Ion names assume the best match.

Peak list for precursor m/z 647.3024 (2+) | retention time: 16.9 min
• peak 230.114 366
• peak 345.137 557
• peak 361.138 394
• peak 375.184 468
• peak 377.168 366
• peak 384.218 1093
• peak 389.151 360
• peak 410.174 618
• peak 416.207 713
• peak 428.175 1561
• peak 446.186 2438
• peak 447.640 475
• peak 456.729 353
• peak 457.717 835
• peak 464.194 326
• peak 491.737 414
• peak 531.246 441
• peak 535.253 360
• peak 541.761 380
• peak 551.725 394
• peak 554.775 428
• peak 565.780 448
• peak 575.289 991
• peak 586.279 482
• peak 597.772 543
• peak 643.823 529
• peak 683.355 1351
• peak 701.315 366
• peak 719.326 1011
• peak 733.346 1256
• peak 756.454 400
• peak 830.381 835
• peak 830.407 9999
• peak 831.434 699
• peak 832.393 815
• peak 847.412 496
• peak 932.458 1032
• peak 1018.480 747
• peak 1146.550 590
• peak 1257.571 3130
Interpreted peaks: 830.407 is y8 | 446.186 is b5-H2O | 733.346 is y7 | 719.326 is b8 | 575.289 is y5 | 457.717 is y9-NH3 2+ | 830.381 is b9-NH3 | 1018.480 is y10 | 1146.550 is b12 | 345.137 is b4-H2O | 847.412 is b9 | 377.168 is internal-TSST | 701.315 is b8-H2O | 464.194 is b5
Assignment: STSSTPSAKPMAE, probability 0.99
Molecular formula: C52H88N14O22S
Error: -1.2 ppm
Share of listed intensity explained: 53%
Cleavages seen: 6 of 12
Taxon: Caulobacter vibrioides

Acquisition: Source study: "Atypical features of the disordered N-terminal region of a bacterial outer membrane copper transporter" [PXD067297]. Species sampled: Caulobacter vibrioides NA1000. The sample: strain: NA1000; medium: PYE. Proteins were proteolysed with trypsin. Instrument used: timsTOF Pro.